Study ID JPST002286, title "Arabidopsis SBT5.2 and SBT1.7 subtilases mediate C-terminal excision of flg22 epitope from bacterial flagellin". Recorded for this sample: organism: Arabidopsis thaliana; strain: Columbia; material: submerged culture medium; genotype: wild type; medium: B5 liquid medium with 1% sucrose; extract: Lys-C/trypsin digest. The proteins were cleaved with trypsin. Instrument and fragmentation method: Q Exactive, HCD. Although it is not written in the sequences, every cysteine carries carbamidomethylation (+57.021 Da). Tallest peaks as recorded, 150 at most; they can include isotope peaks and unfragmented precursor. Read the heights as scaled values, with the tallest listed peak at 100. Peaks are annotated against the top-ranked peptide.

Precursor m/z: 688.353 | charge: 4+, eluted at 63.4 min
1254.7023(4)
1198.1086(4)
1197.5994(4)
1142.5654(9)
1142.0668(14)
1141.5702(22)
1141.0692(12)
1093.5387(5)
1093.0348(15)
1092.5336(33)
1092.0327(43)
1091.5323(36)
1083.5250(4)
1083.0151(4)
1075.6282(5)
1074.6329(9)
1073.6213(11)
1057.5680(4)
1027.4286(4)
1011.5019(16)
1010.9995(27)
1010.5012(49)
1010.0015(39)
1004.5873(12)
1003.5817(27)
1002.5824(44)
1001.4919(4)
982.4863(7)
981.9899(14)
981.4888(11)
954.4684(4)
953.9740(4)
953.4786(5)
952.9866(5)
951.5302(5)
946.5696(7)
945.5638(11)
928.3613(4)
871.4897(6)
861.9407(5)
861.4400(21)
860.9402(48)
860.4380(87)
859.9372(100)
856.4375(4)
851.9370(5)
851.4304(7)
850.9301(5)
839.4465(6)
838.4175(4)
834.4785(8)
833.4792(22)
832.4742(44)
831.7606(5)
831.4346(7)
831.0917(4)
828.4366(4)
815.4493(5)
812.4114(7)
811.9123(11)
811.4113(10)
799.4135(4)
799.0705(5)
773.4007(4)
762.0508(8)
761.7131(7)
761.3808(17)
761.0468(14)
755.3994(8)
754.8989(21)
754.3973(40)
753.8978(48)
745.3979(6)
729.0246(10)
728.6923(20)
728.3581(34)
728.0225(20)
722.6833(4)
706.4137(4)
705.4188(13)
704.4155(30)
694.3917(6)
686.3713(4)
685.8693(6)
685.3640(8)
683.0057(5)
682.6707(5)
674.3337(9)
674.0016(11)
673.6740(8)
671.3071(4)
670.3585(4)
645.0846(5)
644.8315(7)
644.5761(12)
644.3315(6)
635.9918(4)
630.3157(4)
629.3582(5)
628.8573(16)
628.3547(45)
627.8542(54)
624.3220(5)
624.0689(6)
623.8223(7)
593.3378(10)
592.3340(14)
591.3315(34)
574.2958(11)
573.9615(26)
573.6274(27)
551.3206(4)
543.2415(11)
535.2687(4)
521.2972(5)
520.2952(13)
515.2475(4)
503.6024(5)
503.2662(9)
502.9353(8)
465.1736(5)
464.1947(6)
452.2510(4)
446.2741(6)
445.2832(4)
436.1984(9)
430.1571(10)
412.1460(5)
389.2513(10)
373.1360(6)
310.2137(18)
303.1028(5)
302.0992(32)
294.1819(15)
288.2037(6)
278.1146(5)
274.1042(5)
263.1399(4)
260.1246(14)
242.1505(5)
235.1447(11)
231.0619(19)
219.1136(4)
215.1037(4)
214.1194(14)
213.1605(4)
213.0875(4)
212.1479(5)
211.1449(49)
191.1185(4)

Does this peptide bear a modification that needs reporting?
No, none.

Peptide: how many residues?
It contains 25 residues.

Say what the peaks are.
m/z 859.9372: y15(2+)
m/z 860.4380: y15(2+)+i
m/z 627.8542: y11(2+)
m/z 211.1449: int(PL)
m/z 1010.5012: y18(2+)+i
m/z 753.8978: y13(2+)
m/z 860.9402: y15(2+)+2i
m/z 628.3547: y11(2+)+i
m/z 1092.0327: y19(2+)+i
m/z 754.3973: y13(2+)+i
m/z 1010.0015: y18(2+)
m/z 1091.5323: y19(2+)
m/z 728.3581: y19(3+)+i
m/z 1092.5336: y19(2+)+2i
m/z 573.6274: y15(3+)
m/z 1010.9995: y18(2+)+2i
m/z 573.9615: y15(3+)+i
m/z 1141.5702: y20(2+)+i
m/z 861.4400: y15(2+)+3i
m/z 754.8989: y13(2+)+2i
m/z 728.0225: y19(3+)
m/z 728.6923: y19(3+)+2i
m/z 310.2137: int(PLV)
m/z 761.3808: y20(3+)+i
m/z 1011.5019: y18(2+)+3i
m/z 628.8573: y11(2+)+2i
m/z 1093.0348: y19(2+)+3i
m/z 1142.0668: y20(2+)+2i
m/z 260.1246: b3
m/z 761.0468: y20(3+)
m/z 981.9899: y17(2+)+i
m/z 1141.0692: y20(2+)
m/z 574.2958: y15(3+)+2i
m/z 811.9123: y14(2+)+i
m/z 235.1447: int(VY-CO)
m/z 981.4888: y17(2+)
m/z 811.4113: y14(2+)
m/z 729.0246: y19(3+)+3i
m/z 1142.5654: y20(2+)+3i
m/z 503.2662: y13(3+)+i
m/z 762.0508: y20(3+)+3i
m/z 755.3994: y13(2+)+3i
m/z 502.9353: y13(3+)
m/z 685.3640: y12(2+)
m/z 673.6740: y18(3+)
m/z 761.7131: y20(3+)+2i
m/z 851.4304: y15-NH3(2+)
m/z 982.4863: y17(2+)+2i
m/z 812.4114: y14(2+)+2i
m/z 446.2741: y4
m/z 685.8693: y12(2+)+i
m/z 694.3917: y6
m/z 464.1947: int(YGGW)
m/z 851.9370: y15-NH3(2+)+i
m/z 952.9866: y16(2+)
m/z 629.3582: y11(2+)+3i
m/z 951.5302: y9
m/z 465.1736: int(PDHD)
m/z 212.1479: int(PL)+i
m/z 278.1146: int(YGG)
m/z 850.9301: y15-H2O(2+)
m/z 503.6024: y13(3+)+2i
m/z 828.4366: b9-H2O
m/z 213.1605: int(LV)
m/z 831.0917: y22(3+)
m/z 263.1399: int(VY)
m/z 191.1185: int(FA-CO)
m/z 219.1136: int(FA)
m/z 551.3206: b6-H2O
m/z 1083.0151: y19-NH3(2+)
m/z 1254.7023: y11
m/z 1083.5250: y19-NH3(2+)+i
m/z 213.0875: int(PD)
m/z 1197.5994: y21(2+)
m/z 452.2510: b5-H2O
m/z 1198.1086: y21(2+)+i
m/z 686.3713: y12(2+)+2i

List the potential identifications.
TGTPLVYGGWPDHDFRGTVTFAVTR (prob. 90%)

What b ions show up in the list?
b3.

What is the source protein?
EP1-like glycoprotein 2 (At1g78830, Q9ZVA2, Arabidopsis thaliana), residues 213 to 237; the same sequence is also encoded elsewhere (other genes: 3).

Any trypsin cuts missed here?
1, on the C-terminal side of R16.